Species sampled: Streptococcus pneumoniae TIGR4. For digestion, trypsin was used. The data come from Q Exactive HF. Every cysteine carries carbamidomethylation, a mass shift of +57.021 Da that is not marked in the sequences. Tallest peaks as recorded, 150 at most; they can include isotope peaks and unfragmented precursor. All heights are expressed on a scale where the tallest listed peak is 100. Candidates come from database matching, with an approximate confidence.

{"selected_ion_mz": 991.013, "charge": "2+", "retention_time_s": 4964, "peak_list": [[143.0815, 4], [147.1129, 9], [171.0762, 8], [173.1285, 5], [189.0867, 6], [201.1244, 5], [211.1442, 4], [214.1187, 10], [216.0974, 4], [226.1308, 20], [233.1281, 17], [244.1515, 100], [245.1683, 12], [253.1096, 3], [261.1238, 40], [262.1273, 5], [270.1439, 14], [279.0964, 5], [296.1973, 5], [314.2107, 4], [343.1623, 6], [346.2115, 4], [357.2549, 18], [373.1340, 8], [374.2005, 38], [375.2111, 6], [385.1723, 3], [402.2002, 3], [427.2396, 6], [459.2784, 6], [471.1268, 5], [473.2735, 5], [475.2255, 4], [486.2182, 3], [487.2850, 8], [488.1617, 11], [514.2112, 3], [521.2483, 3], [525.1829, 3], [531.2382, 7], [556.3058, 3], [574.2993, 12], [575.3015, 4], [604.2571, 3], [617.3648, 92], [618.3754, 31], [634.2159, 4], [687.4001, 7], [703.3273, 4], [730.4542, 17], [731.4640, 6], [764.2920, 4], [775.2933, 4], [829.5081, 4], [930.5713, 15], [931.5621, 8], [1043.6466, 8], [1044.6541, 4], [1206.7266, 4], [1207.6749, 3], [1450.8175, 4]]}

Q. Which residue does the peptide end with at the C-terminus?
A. Lysine, i.e. K.

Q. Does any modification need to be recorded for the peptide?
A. No modifications to list.

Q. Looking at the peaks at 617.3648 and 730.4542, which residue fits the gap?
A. Between the peaks lies a gap of 113.0894, matching leucine or isoleucine (L/I), for which the residue mass is 113.0841.

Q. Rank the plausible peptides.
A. {"STVNEEDYLTVIPYLPK": 0.99}

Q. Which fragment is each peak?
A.
- 147.11: y1
- 171.08: b2-H2O
- 189.09: b2
- 270.14: b3-H2O
- 343.16: internal-VNE
- 357.25: y3
- 373.13: internal-NEE
- 374.20: a4
- 385.17: b4-NH3
- 402.20: b4
- 473.27: internal-VIPY
- 488.16: internal-NEED
- 514.21: b5-NH3
- 531.24: b5
- 617.36: y5
- 730.45: y6
- 731.46: y6 isotope
- 829.51: y7
- 930.57: y8
- 1043.65: y9
- 1044.65: y9 isotope
- 1206.73: y10

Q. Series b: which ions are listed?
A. b2, b4 and b5.

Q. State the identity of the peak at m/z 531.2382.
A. m/z 531.2382: b5, the first 5 residues (STVNE), charge 1+.

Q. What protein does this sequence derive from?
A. DUF3013 domain-containing protein (SP_1785, A0A0H2URL1), residues 75 to 91.

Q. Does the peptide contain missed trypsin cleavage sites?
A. Count: 0.